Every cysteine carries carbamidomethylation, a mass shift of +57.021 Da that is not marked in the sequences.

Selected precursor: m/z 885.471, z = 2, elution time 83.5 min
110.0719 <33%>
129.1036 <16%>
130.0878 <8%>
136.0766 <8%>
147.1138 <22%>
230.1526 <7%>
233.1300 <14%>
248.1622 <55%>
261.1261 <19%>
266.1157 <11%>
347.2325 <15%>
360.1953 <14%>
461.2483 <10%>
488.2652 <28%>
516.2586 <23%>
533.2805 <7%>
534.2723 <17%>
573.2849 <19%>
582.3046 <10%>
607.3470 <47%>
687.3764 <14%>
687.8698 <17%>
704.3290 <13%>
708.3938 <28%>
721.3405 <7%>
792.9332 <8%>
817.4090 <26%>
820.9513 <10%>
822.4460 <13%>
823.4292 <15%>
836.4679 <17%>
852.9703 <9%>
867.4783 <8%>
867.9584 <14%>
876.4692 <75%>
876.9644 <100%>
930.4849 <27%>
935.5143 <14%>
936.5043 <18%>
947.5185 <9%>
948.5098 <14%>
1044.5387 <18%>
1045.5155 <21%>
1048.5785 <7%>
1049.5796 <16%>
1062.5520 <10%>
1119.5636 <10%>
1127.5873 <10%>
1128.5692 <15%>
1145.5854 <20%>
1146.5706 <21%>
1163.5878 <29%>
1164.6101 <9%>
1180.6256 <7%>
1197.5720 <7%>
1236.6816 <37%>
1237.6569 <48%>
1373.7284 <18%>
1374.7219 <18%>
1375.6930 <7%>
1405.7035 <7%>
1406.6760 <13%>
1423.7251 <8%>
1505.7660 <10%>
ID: QGPLHGMLIN(deam)TPYVTK (prob. 0.98)
Modified residues: deamidation on N10; Calculated mass: 1768.9182 Da; Bond coverage: 12 of 15; Species: Homo sapiens; Precursor neutral mass: 1768.927 Da; Residues whose order the peaks leave open: Q1-G2, P3-L4, P12-Y13
Ions assigned:
110.0719 <33%> H immonium
129.1036 <16%> y1-H2O
130.0878 <8%> y1-NH3
136.0766 <8%> Y immonium
147.1138 <22%> y1
230.1526 <7%> y2-H2O
233.1300 <14%> int PY-CO
248.1622 <55%> y2
261.1261 <19%> int PY
266.1157 <11%> b3-NH3
347.2325 <15%> y3
360.1953 <14%> int PYV
461.2483 <10%> n/a
488.2652 <28%> n/a
516.2586 <23%> b5-NH3
533.2805 <7%> b5
534.2723 <17%> n/a
573.2849 <19%> b6-NH3
582.3046 <10%> b11++
607.3470 <47%> y5
687.3764 <14%> n/a
687.8698 <17%> y12++
704.3290 <13%> b7-NH3
708.3938 <28%> y6
721.3405 <7%> b7
792.9332 <8%> y14++
817.4090 <26%> b8-NH3
820.9513 <10%> n/a
822.4460 <13%> n/a
823.4292 <15%> y7
836.4679 <17%> n/a
852.9703 <9%> n/a
867.4783 <8%> n/a
867.9584 <14%> n/a
876.4692 <75%> prec-H2O++
876.9644 <100%> prec-NH3++
930.4849 <27%> b9-NH3
935.5143 <14%> n/a
936.5043 <18%> y8
947.5185 <9%> b9
948.5098 <14%> n/a
1044.5387 <18%> b10-H2O
1045.5155 <21%> b10-NH3
1048.5785 <7%> n/a
1049.5796 <16%> y9
1062.5520 <10%> b10
1119.5636 <10%> n/a
1127.5873 <10%> n/a
1128.5692 <15%> n/a
1145.5854 <20%> b11-H2O
1146.5706 <21%> b11-NH3
1163.5878 <29%> b11
1164.6101 <9%> n/a
1180.6256 <7%> y10
1197.5720 <7%> n/a
1236.6816 <37%> n/a
1237.6569 <48%> y11
1373.7284 <18%> n/a
1374.7219 <18%> y12
1375.6930 <7%> n/a
1405.7035 <7%> b13-H2O
1406.6760 <13%> b13-NH3
1423.7251 <8%> b13
1505.7660 <10%> b14-NH3

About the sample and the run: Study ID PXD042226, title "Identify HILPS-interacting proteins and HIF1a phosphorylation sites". The specimen is from Homo sapiens. The sample: material: RNA pull-down eluate; treatment: bait: biotinylated antisense HILPS RNA (control). Protein digestion was performed with trypsin. Instrument: Q Exactive (fragmentation by HCD).